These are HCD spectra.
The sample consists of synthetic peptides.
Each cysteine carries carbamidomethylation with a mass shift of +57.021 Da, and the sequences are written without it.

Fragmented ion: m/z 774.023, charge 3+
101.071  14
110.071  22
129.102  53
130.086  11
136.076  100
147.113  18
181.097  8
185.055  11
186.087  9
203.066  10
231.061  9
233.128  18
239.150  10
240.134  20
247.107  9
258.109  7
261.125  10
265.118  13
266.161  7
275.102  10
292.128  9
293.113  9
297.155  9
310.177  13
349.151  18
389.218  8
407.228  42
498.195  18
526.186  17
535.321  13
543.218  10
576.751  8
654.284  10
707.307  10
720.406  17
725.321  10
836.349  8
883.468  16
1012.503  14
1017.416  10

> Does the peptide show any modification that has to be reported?
Modifications to report: none.

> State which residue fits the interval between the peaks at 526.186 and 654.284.
Observed difference: 128.098. Matching residue: lysine (K). Residue mass: 128.095.

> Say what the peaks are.
  147.113 y1
  310.177 y2
  407.228 y3
  535.321 y4
  720.406 y6
  883.468 y7
  1012.503 y8
  231.061 b2
  526.186 b5
  654.284 b6
  725.321 b7
  1017.416 b9
  129.102 y1-H2O
  130.086 y1-NH3
  389.218 y3-H2O
  707.307 b7-H2O
  203.066 a2
  498.195 a5
  186.087 int(GQ)
  233.128 int(PY-CO)
  258.109 int(QE)
  261.125 int(PY)
  265.118 int(YE-CO)
  266.161 int(HK)
  275.102 int(YE-H2O)
  292.128 int(YQ)
  293.113 int(YE)
  349.151 int(YGQ)
  101.071 Imm-Q
  110.071 Imm-H
  136.076 Imm-Y

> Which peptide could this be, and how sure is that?
DDTGHKAYEYQEYGQKPYK
ID confidence: very high
Competing matches: -

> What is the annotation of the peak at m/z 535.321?
mz=535.321; ion=y4; description=the last 4 residues (KPYK), charge 1+

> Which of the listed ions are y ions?
y1, y2, y3, y4, y6, y7 and y8.

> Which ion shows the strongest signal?
Ion: Imm-Y. m/z: 136.076. Corresponds to the immonium ion of tyrosine.

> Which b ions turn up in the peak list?
b2, b5, b6, b7 and b9.